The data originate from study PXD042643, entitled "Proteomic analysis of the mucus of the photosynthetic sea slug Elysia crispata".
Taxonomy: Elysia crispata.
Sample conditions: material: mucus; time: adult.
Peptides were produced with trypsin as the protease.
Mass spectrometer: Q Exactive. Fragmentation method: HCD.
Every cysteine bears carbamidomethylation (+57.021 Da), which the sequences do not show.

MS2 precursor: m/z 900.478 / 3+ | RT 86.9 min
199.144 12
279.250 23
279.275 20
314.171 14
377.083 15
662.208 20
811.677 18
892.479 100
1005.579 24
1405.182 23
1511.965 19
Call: VVDFTTAKEYADQLLIPFLETSAK
ID confidence: 60%
Other candidates: another sequence or form (40%)
Peaks accounted for:
mz,ion
892.48,y8
1005.58,y9
314.17,b3
199.14,b2